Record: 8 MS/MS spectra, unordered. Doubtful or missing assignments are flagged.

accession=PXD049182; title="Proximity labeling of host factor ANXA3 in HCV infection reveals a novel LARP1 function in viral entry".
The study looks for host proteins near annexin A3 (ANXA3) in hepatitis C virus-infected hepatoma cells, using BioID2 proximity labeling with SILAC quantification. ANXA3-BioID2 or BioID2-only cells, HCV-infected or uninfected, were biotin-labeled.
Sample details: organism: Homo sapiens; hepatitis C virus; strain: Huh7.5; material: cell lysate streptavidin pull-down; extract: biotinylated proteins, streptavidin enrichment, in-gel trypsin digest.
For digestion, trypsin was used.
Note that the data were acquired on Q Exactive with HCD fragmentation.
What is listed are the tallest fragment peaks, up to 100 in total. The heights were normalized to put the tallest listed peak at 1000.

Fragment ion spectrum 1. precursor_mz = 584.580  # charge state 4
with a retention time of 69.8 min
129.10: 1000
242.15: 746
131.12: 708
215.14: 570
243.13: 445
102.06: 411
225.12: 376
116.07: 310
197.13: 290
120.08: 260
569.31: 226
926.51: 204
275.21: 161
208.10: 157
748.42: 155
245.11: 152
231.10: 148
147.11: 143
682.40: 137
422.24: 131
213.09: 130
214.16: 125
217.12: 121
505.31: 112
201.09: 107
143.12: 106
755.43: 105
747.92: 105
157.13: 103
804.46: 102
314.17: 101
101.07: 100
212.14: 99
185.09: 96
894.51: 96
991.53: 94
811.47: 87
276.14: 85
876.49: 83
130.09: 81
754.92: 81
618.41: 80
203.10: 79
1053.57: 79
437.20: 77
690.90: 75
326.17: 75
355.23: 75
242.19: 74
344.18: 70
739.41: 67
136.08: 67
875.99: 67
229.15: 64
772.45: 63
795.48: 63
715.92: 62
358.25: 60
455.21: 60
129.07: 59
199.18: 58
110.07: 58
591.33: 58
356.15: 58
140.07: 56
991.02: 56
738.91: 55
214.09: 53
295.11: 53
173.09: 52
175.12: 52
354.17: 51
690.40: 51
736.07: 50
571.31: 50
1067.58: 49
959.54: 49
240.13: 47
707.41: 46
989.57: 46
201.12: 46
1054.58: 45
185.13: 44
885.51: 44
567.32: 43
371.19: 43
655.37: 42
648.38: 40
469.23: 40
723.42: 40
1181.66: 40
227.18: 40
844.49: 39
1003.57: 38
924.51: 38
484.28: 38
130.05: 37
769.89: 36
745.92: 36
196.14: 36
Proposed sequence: LQLETEIE(me)ALKEELLFM(ox)KK - speculative, 35%; or LQLETE(me)IEALKEELLFM(ox)KK - speculative, 25%; or LQLETEIEALKE(me)ELLFM(ox)KK - speculative, 5%
Positional isomers that this scan does not fully resolve.
Assigned peaks (first sequence): Imm-Q (101.07), Imm-E (102.06), Imm-F (120.08), y1-H2O (129.10), y1-NH3 (130.09), y1 (147.11), a2 (214.16), b2-NH3 (225.12), b2 (242.15), y2 (275.21), int(LET-H2O) (326.17), int(LET) (344.18), b3 (355.23), y3-CH4SO (358.25), int(QLE) (371.19), y3 (422.24), b4 (484.28), y4-CH4SO (505.31), b5-H2O (567.32), y4 (569.31), y9++ (591.33), y5 (682.40), y12-H2O++ (745.92), y12++ (754.92), y12++ isotope (755.43), y6 (795.48), y13++ (811.47), y14++ (875.99), y14++ isotope (876.49), y15-CH4SO++ (894.51), y15++ (926.51), y8-CH4SO (989.57), y8 (1053.57), y9 (1181.66)

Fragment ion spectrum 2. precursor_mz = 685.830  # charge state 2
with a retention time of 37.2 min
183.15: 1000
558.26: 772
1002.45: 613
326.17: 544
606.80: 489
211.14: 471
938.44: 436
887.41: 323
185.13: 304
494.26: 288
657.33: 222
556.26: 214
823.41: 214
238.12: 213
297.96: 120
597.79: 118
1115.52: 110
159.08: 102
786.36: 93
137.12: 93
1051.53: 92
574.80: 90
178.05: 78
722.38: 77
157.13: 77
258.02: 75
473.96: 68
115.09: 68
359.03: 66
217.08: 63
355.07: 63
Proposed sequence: GTPLDTEVPM(ox)ER(+10) - firm, 98%
Matched intensity: 88%
Assigned peaks: b2 (159.08), int(PL-CO) (183.15), y1 (185.13), int(PL) (211.14), int(DT) (217.08), b3-H2O (238.12), int(PLD) (326.17), y4-CH4SO (494.26), int(PLDTE) (556.26), y4 (558.26), y10-CH4SO++ (574.80), y10-H2O++ (597.79), y10++ (606.80), y5 (657.33), y6-CH4SO (722.38), y6 (786.36), y7 (887.41), y8-CH4SO (938.44), y8 (1002.45), y9-CH4SO (1051.53), y9 (1115.52)

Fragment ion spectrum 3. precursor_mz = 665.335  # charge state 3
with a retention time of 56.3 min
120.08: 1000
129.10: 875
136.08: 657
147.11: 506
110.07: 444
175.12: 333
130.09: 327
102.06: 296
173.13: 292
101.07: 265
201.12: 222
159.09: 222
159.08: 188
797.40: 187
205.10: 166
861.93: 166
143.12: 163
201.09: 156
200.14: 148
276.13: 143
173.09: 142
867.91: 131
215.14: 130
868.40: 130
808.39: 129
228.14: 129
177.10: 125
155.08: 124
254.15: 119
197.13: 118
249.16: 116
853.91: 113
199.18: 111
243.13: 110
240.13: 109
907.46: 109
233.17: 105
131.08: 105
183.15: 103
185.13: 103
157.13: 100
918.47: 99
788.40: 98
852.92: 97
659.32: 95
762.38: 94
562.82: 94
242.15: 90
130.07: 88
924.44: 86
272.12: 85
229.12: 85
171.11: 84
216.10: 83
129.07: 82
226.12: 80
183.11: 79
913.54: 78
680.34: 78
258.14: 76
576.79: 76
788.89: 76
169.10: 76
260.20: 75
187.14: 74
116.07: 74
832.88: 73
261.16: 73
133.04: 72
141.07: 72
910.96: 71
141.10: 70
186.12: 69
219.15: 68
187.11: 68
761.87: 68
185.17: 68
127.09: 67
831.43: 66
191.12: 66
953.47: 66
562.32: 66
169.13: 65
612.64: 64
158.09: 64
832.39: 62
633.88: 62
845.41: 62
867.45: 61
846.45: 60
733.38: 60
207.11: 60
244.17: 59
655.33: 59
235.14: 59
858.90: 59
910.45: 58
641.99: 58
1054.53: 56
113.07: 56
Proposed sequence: ASLEAAIADAEQRGELAIK plus a calcium ion in place of two protons (+37.947 Da), site not determined - tentative, 40%
Assigned peaks: Imm-Q (101.07), Imm-E (102.06), y1-H2O (129.10), y1-NH3 (130.09), a2 (131.08), b2-H2O (141.07), y1 (147.11), b2 (159.08), a3 (244.17), b3-H2O (254.15), y2 (260.20), int(EAA) (272.12), y10++ (576.79), y17+++ (612.64), y15-H2O++ (788.40), y15-NH3++ (788.89), y15++ (797.40), b16++ (832.39), b16++ isotope (832.88), y16-H2O++ (852.92), b17-H2O++ (858.90), y16++ (861.93), b17++ (867.91), y17++ (918.47), b18++ (924.44), y18-NH3++ (953.47)

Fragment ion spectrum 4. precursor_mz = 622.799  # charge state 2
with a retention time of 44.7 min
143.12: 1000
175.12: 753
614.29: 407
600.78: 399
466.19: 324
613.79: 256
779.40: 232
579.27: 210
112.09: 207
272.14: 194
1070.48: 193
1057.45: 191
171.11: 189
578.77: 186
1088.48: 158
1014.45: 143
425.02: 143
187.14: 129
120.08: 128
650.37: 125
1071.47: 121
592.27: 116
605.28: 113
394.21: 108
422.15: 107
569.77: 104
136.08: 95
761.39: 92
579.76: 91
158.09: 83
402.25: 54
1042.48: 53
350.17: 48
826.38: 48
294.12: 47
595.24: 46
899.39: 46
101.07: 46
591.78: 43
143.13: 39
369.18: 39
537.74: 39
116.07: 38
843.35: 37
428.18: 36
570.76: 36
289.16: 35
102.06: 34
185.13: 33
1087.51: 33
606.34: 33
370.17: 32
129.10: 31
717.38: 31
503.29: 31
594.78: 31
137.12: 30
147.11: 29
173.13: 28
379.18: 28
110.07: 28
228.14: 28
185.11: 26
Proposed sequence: GIGTDEFTLNR with a sodium ion in place of a proton (+21.982 Da); the site is not settled - good, 90%
Assigned peaks: Imm-E (102.06), Imm-R-NH3 (112.09), Imm-F (120.08), a2 (143.12), y1-NH3 (158.09), b2 (171.11), y1 (175.12), b3 (228.14), y2-NH3 (272.14), y2 (289.16), y3 (402.25), b5 (466.19), y4 (503.29), y9++ (537.74), b6 (595.24), p-H2O++ (613.79), p-NH3++ (614.29), y5 (650.37), y6-H2O (761.39), y6 (779.40), b8 (843.35), y7-NH3 (899.39), a10 (1042.48), y9-NH3 (1057.45), b10 (1070.48)

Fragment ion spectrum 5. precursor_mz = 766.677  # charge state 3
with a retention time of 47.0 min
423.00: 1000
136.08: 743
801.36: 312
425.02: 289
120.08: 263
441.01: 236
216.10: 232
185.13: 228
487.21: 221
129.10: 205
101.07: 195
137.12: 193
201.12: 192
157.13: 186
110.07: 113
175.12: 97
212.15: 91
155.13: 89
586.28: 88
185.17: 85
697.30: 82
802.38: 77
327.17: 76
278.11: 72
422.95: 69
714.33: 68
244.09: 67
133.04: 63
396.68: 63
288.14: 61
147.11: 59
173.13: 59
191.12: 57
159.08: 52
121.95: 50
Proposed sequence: TGGAYGEDLGADYNLSQVC(cam)DGK(+8) - good, 90%
Matched intensity: 43%
Assigned peaks: Imm-Q (101.07), Imm-C(cam) (133.04), Imm-Y (136.08), y1-H2O (137.12), y1 (155.13), b2 (159.08), y2 (212.15), b3 (216.10), int(GAD) (244.09), y3 (327.17), y4 (487.21), y5 (586.28), y6-NH3 (697.30), y6 (714.33), y7 (801.36)

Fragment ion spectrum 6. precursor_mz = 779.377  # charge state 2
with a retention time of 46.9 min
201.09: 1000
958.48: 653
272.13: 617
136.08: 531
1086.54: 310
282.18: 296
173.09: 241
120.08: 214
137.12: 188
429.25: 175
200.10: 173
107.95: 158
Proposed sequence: AEAEAQAEELSFPR(+10) - good, 90%
Matched intensity: 81%
Assigned peaks: Imm-F (120.08), a2 (173.09), int(AQ) (200.10), b2 (201.09), b3 (272.13), y2 (282.18), y3 (429.25), y8 (958.48), y9 (1086.54)

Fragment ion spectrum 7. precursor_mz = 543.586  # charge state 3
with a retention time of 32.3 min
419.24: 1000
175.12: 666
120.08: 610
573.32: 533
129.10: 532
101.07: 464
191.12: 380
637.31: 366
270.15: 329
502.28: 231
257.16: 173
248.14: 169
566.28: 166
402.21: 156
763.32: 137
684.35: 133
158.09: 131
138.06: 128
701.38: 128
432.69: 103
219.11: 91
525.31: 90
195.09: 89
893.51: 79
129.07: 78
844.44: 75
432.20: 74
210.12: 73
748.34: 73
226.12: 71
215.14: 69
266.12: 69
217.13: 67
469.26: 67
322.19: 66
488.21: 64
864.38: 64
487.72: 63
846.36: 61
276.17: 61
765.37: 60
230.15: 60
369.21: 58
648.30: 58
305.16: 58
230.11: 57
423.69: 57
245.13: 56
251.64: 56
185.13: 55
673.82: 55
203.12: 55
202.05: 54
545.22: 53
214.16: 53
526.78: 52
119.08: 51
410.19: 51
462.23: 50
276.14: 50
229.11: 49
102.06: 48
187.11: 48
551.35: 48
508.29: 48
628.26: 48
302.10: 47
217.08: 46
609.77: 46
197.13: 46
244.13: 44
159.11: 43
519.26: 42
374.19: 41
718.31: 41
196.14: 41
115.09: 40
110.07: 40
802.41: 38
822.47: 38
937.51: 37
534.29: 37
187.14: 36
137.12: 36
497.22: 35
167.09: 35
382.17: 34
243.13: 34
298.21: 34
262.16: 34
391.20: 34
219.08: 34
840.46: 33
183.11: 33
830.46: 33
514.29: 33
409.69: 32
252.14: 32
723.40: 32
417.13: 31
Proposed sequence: (cam)-AFKDEDTQAM(ox)PFR - tentative, 50%; or AFK(cam)DEDTQAM(ox)PFR - speculative, 20%; or AFKD(cam)EDTQAM(ox)PFR - speculative, 10%; or AFKDE(cam)DTQAM(ox)PFR - speculative, 10%
Positional isomers that this scan does not fully resolve.
Assigned peaks (first sequence): a1 (101.07), Imm-E (102.06), Imm-F (120.08), b1 (129.07), y1-NH3 (158.09), y1 (175.12), y3++ (210.12), int(DT) (217.08), int(PF-CO) (217.13), int(AM(ox)) (219.08), int(TQ) (230.11), int(KD) (244.13), int(PF) (245.13), a2 (248.14), b2 (276.14), int(FK) (276.17), y2-NH3 (305.16), y2 (322.19), b6++ (382.17), int(FKD) (391.20), y3-NH3 (402.21), y3 (419.24), b7-H2O++ (423.69), b7++ (432.69), b8-H2O++ (487.72), b8-NH3++ (488.21), y4-CH4SO (502.28), b4 (519.26), y4 (566.28), y5-CH4SO (573.32), y5 (637.31), b5 (648.30), y6-CH4SO (701.38), y6-NH3 (748.34), b6 (763.32), y6 (765.37), b7-H2O (846.36), b7 (864.38)

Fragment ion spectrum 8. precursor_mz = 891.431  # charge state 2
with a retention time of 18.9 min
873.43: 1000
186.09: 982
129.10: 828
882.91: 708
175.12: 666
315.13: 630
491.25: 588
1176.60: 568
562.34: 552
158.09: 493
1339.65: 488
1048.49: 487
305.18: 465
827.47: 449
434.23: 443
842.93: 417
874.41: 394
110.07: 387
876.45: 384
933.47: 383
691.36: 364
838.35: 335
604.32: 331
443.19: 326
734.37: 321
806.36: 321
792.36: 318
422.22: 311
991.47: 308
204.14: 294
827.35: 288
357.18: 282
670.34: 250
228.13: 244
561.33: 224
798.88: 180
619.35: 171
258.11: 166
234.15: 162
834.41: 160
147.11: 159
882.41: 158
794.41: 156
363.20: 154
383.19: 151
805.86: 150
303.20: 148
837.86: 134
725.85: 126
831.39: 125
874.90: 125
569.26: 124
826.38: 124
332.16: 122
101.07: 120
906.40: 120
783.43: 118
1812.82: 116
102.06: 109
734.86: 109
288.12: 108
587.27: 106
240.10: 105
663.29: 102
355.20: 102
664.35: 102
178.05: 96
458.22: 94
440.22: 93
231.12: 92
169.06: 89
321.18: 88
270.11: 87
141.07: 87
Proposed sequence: NAEQYK(cam)DQADKASTR - tentative, 40%; or NAEQYKD(cam)QADKASTR - speculative, 30%
Positional isomers that this scan does not fully resolve.
Assigned peaks (first sequence): Imm-Q (101.07), Imm-E (102.06), a2 (158.09), b2-NH3 (169.06), y1 (175.12), b2 (186.09), b3 (315.13), y3 (363.20), y4 (434.23), b4 (443.19), y5 (562.34), y11++ (670.34), y12-NH3++ (725.85), y12++ (734.37), y13++ (798.88), y14++ (834.41), y8 (876.45), p-H2O++ (882.41), p-NH3++ (882.91), b7 (906.40), y9 (991.47), y10 (1176.60), y11 (1339.65)